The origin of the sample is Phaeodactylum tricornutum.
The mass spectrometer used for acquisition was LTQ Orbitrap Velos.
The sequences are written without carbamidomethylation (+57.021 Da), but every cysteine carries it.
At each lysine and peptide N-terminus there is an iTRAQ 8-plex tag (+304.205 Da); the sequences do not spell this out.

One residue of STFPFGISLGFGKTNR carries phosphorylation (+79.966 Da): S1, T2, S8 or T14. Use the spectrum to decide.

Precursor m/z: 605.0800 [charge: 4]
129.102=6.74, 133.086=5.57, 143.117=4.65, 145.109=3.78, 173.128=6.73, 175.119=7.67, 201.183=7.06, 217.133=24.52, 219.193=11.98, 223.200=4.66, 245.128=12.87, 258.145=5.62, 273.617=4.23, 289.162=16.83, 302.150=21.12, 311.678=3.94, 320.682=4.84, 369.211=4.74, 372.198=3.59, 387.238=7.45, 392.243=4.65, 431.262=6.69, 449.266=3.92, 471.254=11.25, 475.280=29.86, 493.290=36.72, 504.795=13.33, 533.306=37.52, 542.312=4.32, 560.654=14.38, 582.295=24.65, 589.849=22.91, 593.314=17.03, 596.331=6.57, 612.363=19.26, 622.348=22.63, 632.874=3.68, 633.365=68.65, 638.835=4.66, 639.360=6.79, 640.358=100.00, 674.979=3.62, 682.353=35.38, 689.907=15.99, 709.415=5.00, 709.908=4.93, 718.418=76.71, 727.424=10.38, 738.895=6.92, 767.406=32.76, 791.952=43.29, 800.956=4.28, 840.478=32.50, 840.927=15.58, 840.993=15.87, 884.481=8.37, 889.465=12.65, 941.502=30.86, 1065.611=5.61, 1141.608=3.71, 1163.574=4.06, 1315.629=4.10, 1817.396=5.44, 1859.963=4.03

The peptide is STFPFGISLGFGKT(+79.97)NR; the site is T14. Take y7 2+ at 582.295, y8 2+ at 638.835 and y7 at 1163.574: this evidence fits T14 and not S8. b2 at 493.290, b3 at 640.358 and y9 2+ at 682.353 will fit T14 but will not fit T2. Modification at T14 explains b2 at 493.290, b3 at 640.358 and y9 2+ at 682.353; modification at S1 does not.

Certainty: high
Peak labels: 175.119 y1 | 217.133 internal FP-CO | 245.128 internal FP | 258.145 internal GIS | 289.162 y2 | 302.150 internal PFG | 372.198 y3-H3PO4 | 392.243 b1 | 431.262 y5-H3PO4 2+ | 475.280 b2-H2O | 493.290 b2 | 504.795 y6-H3PO4 2+ | 533.306 y7-H3PO4 2+ | 582.295 y7 2+ | 589.849 y8-H3PO4 2+ | 593.314 y13 3+ | 612.363 a3 | 622.348 b3-H2O | 633.365 y9-H3PO4 2+ | 638.835 y8 2+ | 640.358 b3 | 682.353 y9 2+ | 689.907 y10-H3PO4 2+ | 718.418 y11-H3PO4 2+ | 738.895 y10 2+ | 767.406 y11 2+ | 791.952 y12-H3PO4 2+ | 840.478 y13-H3PO4 2+ | 840.927 y12 2+ | 840.993 y13-H3PO4 2+ isotope | 884.481 b5 | 889.465 y13 2+ | 941.502 b6 | 1065.611 y7-H3PO4 | 1141.608 b8 | 1163.574 y7